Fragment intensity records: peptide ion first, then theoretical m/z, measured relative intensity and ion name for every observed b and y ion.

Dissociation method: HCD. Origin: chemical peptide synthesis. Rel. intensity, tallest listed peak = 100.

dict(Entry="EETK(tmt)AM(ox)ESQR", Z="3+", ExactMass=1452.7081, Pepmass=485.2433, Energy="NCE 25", data={
    519.252: (100, "y4"),
    598.319: (91, "y8²⁺"),
    737.325: (60, "y6"),
    666.288: (58, "y5"),
    547.795: (52, "y7²⁺"),
    390.210: (39, "y3"),
    369.166: (26, "y6²⁺"),
    333.647: (21, "y5²⁺"),
    259.092: (15, "b2"),
    175.119: (11, "y1"),
    359.203: (9, "b4²⁺"),
    468.239: (9, "b6²⁺"),
    303.178: (7, "y2"),
    394.721: (7, "b5²⁺"),
    662.840: (5, "y9²⁺"),
    717.398: (5, "b4")
})

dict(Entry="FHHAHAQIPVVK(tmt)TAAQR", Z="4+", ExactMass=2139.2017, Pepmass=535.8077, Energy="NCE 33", data={
    599.877: (100, "y9²⁺"),
    285.135: (17, "b2"),
    415.196: (17, "b7²⁺"),
    501.816: (16, "y7²⁺"),
    175.119: (15, "y1"),
    551.351: (9, "y8²⁺"),
    701.327: (8, "b6"),
    315.648: (7, "b5²⁺"),
    452.282: (7, "y6²⁺"),
    755.967: (7, "y12²⁺"),
    829.385: (7, "b7"),
    351.167: (6, "b6²⁺"),
    546.299: (6, "y5"),
    656.419: (6, "y10²⁺"),
    422.194: (5, "b3"),
    1198.747: (5, "y9"),
    493.231: (4, "b4"),
    630.290: (4, "b5"),
    720.448: (4, "y11²⁺"),
    374.215: (2, "y3"),
    445.252: (2, "y4"),
    550.000: (2, "y13³⁺"),
    619.365: (2, "y15³⁺"),
    824.496: (2, "y13²⁺"),
    1002.626: (2, "y7"),
    471.738: (1, "b8²⁺"),
    860.015: (1, "y14²⁺")
})

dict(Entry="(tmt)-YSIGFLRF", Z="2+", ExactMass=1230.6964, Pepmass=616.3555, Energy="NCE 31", data={
    797.440: (100, "b5"),
    533.816: (78, "b7²⁺"),
    650.371: (68, "b4"),
    839.477: (55, "y7"),
    910.524: (47, "b6"),
    393.234: (29, "b1"),
    480.266: (28, "b2"),
    593.350: (26, "b3"),
    639.361: (18, "y5"),
    752.445: (15, "y6"),
    166.086: (12, "y1"),
    322.187: (7, "y2")
})

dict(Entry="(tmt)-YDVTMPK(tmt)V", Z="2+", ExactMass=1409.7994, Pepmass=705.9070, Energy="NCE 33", data={
    572.397: (100, "y3"),
    508.260: (83, "b2"),
    839.417: (46, "b5"),
    393.234: (42, "b1"),
    903.553: (38, "y6"),
    647.367: (34, "b7²⁺"),
    708.377: (33, "b4"),
    475.344: (31, "y2"),
    804.485: (31, "y5"),
    1018.580: (27, "y7"),
    936.470: (26, "b6"),
    607.329: (25, "b3"),
    703.437: (23, "y4")
})

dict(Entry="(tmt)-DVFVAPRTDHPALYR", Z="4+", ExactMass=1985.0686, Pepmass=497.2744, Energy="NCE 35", data={
    615.838: (100, "b9²⁺"),
    310.182: (57, "y5²⁺"),
    522.303: (43, "y4"),
    684.367: (33, "b10²⁺"),
    451.266: (28, "y3"),
    619.356: (21, "y5"),
    591.334: (13, "b3"),
    175.119: (12, "y1"),
    444.266: (11, "b2"),
    345.197: (9, "b1"),
    338.182: (7, "y2"),
    613.325: (5, "y10²⁺"),
    648.844: (5, "y11²⁺"),
    690.402: (5, "b4"),
    456.580: (3, "b10³⁺"),
    698.378: (3, "y12²⁺"),
    761.440: (3, "b5"),
    507.800: (2, "b7²⁺"),
    512.610: (2, "b12³⁺"),
    756.415: (2, "y6"),
    771.912: (1, "y13²⁺")
})

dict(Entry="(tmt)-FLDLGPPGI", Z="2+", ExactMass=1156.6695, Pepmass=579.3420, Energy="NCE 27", data={
    775.455: (100, "b5"),
    383.229: (47, "y4"),
    286.176: (18, "y3"),
    605.350: (14, "b3"),
    718.434: (12, "b4"),
    872.508: (9, "b6"),
    440.250: (7, "y5"),
    1026.582: (5, "b8"),
    132.102: (4, "y1"),
    490.323: (2, "b2"),
    377.239: (1, "b1")
})

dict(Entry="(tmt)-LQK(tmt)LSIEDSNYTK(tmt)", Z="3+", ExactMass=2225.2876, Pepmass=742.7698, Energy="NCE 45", data={
    471.313: (100, "b2"),
    376.276: (97, "y1"),
    343.254: (85, "b1"),
    477.323: (83, "y2"),
    514.847: (66, "b5²⁺"),
    693.424: (61, "b8²⁺"),
    414.789: (54, "b3²⁺"),
    640.387: (40, "y3"),
    841.462: (39, "y5"),
    828.571: (31, "b3"),
    635.910: (19, "b7²⁺"),
    941.655: (15, "b4"),
    1028.687: (14, "b5"),
    754.430: (13, "y4"),
    793.961: (13, "b10²⁺"),
    736.940: (10, "b9²⁺"),
    1285.647: (6, "y9"),
    1198.615: (5, "y8"),
    1385.840: (5, "b8"),
    1141.771: (4, "b6"),
    1398.731: (4, "y10"),
    1270.813: (3, "b7")
})

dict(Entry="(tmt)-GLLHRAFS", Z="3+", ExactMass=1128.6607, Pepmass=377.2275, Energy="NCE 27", data={
    400.276: (100, "b2"),
    617.315: (54, "y5"),
    480.257: (37, "y4"),
    309.161: (35, "y5²⁺"),
    403.764: (34, "b5²⁺"),
    439.282: (34, "b6²⁺"),
    513.360: (33, "b3"),
    512.816: (28, "b7²⁺"),
    106.050: (22, "y1"),
    287.192: (15, "b1"),
    325.713: (8, "b4²⁺"),
    253.118: (5, "y2"),
    365.703: (4, "y6²⁺"),
    730.399: (4, "y6"),
    650.419: (3, "b4")
})

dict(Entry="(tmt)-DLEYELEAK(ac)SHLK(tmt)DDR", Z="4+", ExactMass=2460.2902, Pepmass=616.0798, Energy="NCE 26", data={
    735.399: (100, "y10²⁺"),
    670.878: (67, "y9²⁺"),
    879.430: (63, "b5"),
    724.724: (48, "b14³⁺"),
    791.941: (45, "y11²⁺"),
    587.324: (39, "b3"),
    635.359: (39, "y8²⁺"),
    528.297: (29, "y11³⁺"),
    550.307: (28, "y7²⁺"),
    750.387: (28, "b4"),
    290.146: (22, "y2"),
    447.588: (15, "y9³⁺"),
    506.790: (12, "y6²⁺"),
    856.462: (10, "y12²⁺"),
    992.514: (10, "b6"),
    175.119: (9, "y1"),
    625.665: (9, "y13³⁺"),
    571.311: (8, "y12³⁺"),
    763.067: (7, "b15³⁺"),
    438.261: (6, "y5²⁺"),
    490.602: (6, "y10³⁺"),
    686.382: (6, "b13³⁺"),
    937.994: (6, "y13²⁺"),
    1121.556: (6, "b7"),
    423.909: (4, "y8³⁺")
})

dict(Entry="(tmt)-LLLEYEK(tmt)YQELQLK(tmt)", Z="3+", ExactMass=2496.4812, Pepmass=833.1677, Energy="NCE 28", data={
    884.500: (100, "b10²⁺"),
    376.276: (94, "y1"),
    343.254: (85, "b1"),
    819.979: (85, "b9²⁺"),
    754.466: (79, "y8²⁺"),
    755.950: (67, "b8²⁺"),
    674.418: (65, "b7²⁺"),
    730.502: (64, "y4"),
    1078.124: (62, "y13²⁺"),
    900.519: (59, "y10²⁺"),
    456.338: (56, "b2"),
    489.360: (54, "y2"),
    941.042: (54, "b11²⁺"),
    617.418: (51, "y3"),
    698.465: (49, "b4"),
    1005.072: (45, "b12²⁺"),
    1021.582: (43, "y12²⁺"),
    859.545: (33, "y5"),
    569.422: (32, "b3"),
    965.040: (29, "y11²⁺"),
    1061.614: (26, "b13²⁺"),
    861.528: (11, "b5"),
    1150.667: (11, "y7")
})